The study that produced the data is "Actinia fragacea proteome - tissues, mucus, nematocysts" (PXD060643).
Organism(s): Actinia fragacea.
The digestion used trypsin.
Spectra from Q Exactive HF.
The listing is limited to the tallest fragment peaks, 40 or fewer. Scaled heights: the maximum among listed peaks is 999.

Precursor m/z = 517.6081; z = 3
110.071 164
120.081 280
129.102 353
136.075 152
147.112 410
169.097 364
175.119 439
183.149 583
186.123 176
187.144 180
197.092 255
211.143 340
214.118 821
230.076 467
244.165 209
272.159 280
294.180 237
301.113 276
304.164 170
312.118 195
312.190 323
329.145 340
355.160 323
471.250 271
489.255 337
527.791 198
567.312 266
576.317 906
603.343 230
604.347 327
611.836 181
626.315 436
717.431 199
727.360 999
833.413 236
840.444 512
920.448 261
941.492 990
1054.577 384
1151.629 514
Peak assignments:
imm H	110.07
int. AP	169.10
y1	175.12
int. PL-CO	183.15
a2	186.12
b2-NH3	197.09
int. PL	211.14
b2	214.12
int. ND	230.08
int. PLT-H2O	294.18
int. NDA	301.11
b3-NH3	312.12
int. PLT	312.19
b3	329.15
y7 2+	471.25
y3	489.26
y8 2+	527.79
y9-H2O 2+	567.31
y9 2+	576.32
y10 2+	611.84
y4	626.32
y5	727.36
y6	840.44
y7	941.49
y8	1054.58
y9	1151.63
Possible sequences:
  VNDAPLTITHWQR - 99%
Modified residues: none; Calculated monoisotopic mass: 1549.8001 Da; Precursor mass error: +1.5 ppm; Source protein: Uncharacterized protein LOC116291892 isoform X2 (LOC116291892, A0A6P8HJE1); Neutral mass: 1549.802 Da; Specificity: one end was not made by the enzyme